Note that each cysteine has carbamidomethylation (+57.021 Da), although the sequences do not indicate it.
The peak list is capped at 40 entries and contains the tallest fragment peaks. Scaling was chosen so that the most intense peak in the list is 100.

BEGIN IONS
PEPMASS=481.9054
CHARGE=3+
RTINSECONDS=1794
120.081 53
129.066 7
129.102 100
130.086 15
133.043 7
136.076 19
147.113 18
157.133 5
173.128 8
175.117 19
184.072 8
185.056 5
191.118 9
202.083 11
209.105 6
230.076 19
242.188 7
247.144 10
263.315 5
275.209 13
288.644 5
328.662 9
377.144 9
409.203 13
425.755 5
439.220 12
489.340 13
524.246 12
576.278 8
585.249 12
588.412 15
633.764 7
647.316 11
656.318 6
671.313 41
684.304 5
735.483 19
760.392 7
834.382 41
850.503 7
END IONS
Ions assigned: 147.113: y1 +K, 439.220: y3 +YE, 576.278: y4 +H, 288.644: y4++, 647.316: y5 +A, 760.392: y6 +L, 409.203: y10+++, 585.249: b5, 684.304: b6 +V, 129.102: y1-H2O, 130.086: y1-NH3, 191.118: a2, 656.318: a6, 120.081: imm F, 136.076: imm Y
Possible identities:
#1 AFHNDVLAHYEK	very high
Explained intensity: 49%; Bond coverage: 7 of 11; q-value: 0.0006; Neutral mass: 1442.694 Da; Order not shown by the fragments: A1-F2, H3-D5, Y10-E11

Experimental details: Peptides were produced with trypsin as the protease. Instrument of acquisition: Q Exactive HF.